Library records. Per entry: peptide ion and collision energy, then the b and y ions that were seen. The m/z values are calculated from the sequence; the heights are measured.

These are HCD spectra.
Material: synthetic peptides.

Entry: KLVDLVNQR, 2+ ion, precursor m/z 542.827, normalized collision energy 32
(175.12 7) [y1]
(242.19 14) [b2]
(303.18 3) [y2]
(341.25 13) [b3]
(417.22 13) [y3]
(456.28 10) [b4]
(516.29 21) [y4]
(629.37 48) [y5]
(668.43 3) [b6]
(744.40 62) [y6]
(782.48 1) [b7]
(843.47 100) [y7]
(910.54 1) [b8]
(956.55 53) [y8]

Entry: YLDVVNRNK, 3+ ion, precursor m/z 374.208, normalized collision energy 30
(147.11 6) [y1]
(261.16 4) [y2]
(266.15 5) [y4^2+]
(277.15 6) [b2]
(315.69 24) [y5^2+]
(365.22 29) [y6^2+]
(392.18 5) [b3]
(417.26 9) [y3]
(422.74 40) [y7^2+]
(479.28 20) [y8^2+]
(531.30 66) [y4]
(630.37 100) [y5]
(729.44 24) [y6]
(844.46 27) [y7]

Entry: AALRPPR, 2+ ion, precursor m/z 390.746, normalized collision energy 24
(143.08 51) [b2]
(175.12 48) [y1]
(256.17 14) [b3]
(319.71 15) [y5^2+]
(355.23 15) [y6^2+]
(369.22 100) [y3]
(412.27 72) [b4]
(606.37 12) [b6]

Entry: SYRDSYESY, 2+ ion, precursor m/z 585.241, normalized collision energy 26
(182.08 54) [y1]
(251.10 6) [b2]
(269.11 60) [y2]
(398.16 2) [y3]
(407.20 5) [b3]
(451.19 7) [b7^2+]
(494.70 7) [b8^2+]
(522.23 3) [b4]
(609.26 6) [b5]
(772.33 31) [b6]
(901.37 100) [b7]
(919.38 5) [y7]
(988.40 46) [b8]

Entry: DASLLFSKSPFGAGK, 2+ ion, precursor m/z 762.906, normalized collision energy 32
(147.11 20) [y1]
(187.07 26) [b2]
(204.13 34) [y2]
(274.10 84) [b3]
(275.17 15) [y3]
(332.19 26) [y4]
(387.19 63) [b4]
(439.74 6) [y9^2+]
(479.26 7) [y5]
(500.27 29) [b5]
(513.27 20) [y10^2+]
(569.82 30) [y11^2+]
(576.31 65) [y6]
(626.36 21) [y12^2+]
(647.34 8) [b6]
(663.35 49) [y7]
(669.87 23) [y13^2+]
(705.39 12) [y14^2+]
(734.37 6) [b7]
(791.44 26) [y8]
(878.47 80) [y9]
(949.50 10) [b9]
(1025.54 100) [y10]
(1138.63 51) [y11]
(1251.71 6) [y12]
(1338.74 5) [y13]

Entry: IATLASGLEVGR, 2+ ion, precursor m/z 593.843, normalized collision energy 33
(175.12 13) [y1]
(185.13 36) [b2]
(232.14 7) [y2]
(286.18 39) [b3]
(331.21 11) [y3]
(394.72 1) [y8^2+]
(399.26 4) [b4]
(460.25 8) [y4]
(470.30 2) [b5]
(573.34 7) [y5]
(630.36 35) [y6]
(717.39 85) [y7]
(788.43 100) [y8]
(901.51 30) [y9]
(1002.56 36) [y10]
(1073.59 12) [y11]

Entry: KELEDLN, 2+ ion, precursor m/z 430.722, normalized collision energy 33
(133.06 100) [y1]
(246.14 4) [y2]
(258.14 6) [b2]
(364.69 2) [b6^2+]
(371.23 8) [b3]
(500.27 8) [b4]
(615.30 34) [b5]
(728.38 10) [b6]

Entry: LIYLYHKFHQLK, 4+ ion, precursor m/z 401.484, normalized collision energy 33
(147.11 100) [y1]
(227.18 36) [b2]
(260.20 42) [y2]
(336.70 5) [y5^2+]
(388.26 17) [y3]
(400.74 6) [y6^2+]
(405.23 7) [y9^3+]
(469.27 96) [y7^2+]
(525.31 29) [y4]
(550.80 70) [y8^2+]
(607.35 45) [y9^2+]
(608.34 8) [b9^2+]
(672.38 52) [y5]
(688.88 21) [y10^2+]
(800.48 60) [y6]
(937.54 21) [y7]